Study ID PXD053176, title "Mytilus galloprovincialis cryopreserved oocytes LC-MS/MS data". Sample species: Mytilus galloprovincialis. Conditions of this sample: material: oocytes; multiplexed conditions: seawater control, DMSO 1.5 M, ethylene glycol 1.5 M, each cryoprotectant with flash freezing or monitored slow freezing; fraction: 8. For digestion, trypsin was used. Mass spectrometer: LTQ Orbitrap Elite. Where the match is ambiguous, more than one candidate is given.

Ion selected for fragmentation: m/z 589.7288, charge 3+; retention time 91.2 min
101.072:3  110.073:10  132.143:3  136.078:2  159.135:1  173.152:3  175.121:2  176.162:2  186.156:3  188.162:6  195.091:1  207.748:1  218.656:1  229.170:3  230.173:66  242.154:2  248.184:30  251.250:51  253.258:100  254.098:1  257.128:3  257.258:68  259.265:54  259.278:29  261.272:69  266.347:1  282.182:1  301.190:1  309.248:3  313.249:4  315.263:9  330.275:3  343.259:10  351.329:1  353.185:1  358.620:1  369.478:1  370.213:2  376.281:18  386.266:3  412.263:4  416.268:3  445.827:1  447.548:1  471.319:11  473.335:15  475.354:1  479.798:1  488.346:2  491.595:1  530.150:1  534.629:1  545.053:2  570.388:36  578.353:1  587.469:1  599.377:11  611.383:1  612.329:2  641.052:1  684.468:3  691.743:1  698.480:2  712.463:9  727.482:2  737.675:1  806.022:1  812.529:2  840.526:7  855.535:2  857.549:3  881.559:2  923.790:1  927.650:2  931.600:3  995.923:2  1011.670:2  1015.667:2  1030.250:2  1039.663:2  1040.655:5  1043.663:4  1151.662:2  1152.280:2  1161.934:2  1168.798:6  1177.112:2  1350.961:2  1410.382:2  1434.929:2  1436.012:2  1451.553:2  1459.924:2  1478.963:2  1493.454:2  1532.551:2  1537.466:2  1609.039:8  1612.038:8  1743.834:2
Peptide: (+229.16)-IQQLQK(+229.16)PPK(+229.16) (prob. 90%)
Modified residues: a TMT 6/10/11-plex tag on the N-terminus, a TMT 6/10/11-plex tag on K6 and a TMT 6/10/11-plex tag on K9 | Share of listed intensity explained: 26% | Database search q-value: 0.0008 | Source protein: Nucleoprotein TPR (MGAL_10B025619, A0A8B6CWX9) | Order not shown by the fragments: none
Fragment assignments: [(101.07, "imm Q"), (230.17, "cleaved tag"), (315.26, "a1+"), (343.26, "b1+"), (376.28, "y1+"), (471.32, "b2+"), (473.34, "y2+"), (570.39, "y3+"), (599.38, "b3+"), (684.47, "a4+"), (712.46, "b4+"), (812.53, "a5+"), (840.53, "b5+"), (927.65, "y4+"), (1168.80, "y6+")]